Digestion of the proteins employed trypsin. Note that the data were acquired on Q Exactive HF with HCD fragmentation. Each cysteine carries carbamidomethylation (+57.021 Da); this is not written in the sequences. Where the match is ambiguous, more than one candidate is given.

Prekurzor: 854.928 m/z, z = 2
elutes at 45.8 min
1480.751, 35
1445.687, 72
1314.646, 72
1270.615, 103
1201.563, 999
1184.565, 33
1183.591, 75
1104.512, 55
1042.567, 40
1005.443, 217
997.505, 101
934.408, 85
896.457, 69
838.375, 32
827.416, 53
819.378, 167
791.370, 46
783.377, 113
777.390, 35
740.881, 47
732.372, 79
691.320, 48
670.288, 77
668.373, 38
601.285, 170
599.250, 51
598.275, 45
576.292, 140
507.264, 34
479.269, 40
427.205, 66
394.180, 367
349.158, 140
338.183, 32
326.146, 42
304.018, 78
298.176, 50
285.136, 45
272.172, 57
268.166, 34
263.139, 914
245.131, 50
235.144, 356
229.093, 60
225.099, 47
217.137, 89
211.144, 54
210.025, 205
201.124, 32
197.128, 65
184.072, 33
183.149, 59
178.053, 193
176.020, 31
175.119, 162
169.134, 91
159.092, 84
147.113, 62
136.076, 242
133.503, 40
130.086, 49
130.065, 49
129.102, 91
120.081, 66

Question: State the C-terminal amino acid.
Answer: Arginine, R.

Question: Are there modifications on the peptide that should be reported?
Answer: No modification to report.

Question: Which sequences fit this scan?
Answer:
  NNPLSWTIIAGDHDR (99%)

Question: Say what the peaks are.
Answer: 159.09: W immonium, 175.12: y1+, 229.09: b2+, 326.15: b3+, 427.21: y3+, 599.25: y5+, 670.29: y6+, 732.37: y13-NH3++, 740.88: y13++, 783.38: y7+, 896.46: y8+, 997.51: y9+, 1183.59: y10+, 1270.62: y11+, 1480.75: y13+

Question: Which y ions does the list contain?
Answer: y1, y3, y5, y6, y7, y8, y9, y10, y11 and y13.